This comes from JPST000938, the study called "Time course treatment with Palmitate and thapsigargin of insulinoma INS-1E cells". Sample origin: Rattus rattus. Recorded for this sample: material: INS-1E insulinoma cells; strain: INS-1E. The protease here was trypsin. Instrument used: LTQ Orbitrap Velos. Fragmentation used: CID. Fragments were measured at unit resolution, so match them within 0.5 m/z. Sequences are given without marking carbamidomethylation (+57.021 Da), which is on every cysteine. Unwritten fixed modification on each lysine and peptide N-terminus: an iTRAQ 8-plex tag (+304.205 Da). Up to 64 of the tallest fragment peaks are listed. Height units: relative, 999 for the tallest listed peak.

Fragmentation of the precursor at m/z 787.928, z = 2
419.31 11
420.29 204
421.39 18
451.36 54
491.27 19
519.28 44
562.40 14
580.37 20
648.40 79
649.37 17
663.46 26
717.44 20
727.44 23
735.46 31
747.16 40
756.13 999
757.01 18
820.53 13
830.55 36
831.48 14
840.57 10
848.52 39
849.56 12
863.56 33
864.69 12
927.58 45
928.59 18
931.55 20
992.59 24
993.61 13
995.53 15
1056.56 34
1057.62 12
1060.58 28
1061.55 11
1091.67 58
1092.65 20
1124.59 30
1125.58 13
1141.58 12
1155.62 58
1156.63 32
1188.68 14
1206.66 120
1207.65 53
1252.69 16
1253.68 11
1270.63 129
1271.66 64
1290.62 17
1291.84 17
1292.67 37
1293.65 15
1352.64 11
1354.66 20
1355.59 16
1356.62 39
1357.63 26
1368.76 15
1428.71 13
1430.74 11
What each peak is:
451.36 → y1
580.37 → y2
727.44 → y3
927.58 → y5
1056.56 → y6
1155.62 → y7
420.29 → b1
519.28 → b2
648.40 → b3
735.46 → b4
848.52 → b5
995.53 → b6
1124.59 → b7
830.55 → b5-H2O
421.39 → b1 M+1
649.37 → b3 M+1
831.48 → b5-H2O M+1
849.56 → b5 M+1
928.59 → y5 M+1
1057.62 → y6 M+1
1125.58 → b7 M+1
1156.63 → y7 M+1
Match: DVESLM(+15.99)EK - very strong, 99%
Modified residues: oxidation on M6
Formula: C53[13C]14H115N15[15N]2O23S
Monoisotopic mass: 1573.8483 Da
Bond coverage: 7 of 7
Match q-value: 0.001
Precursor neutral mass: 1573.841 Da
Residues whose order the peaks leave open: none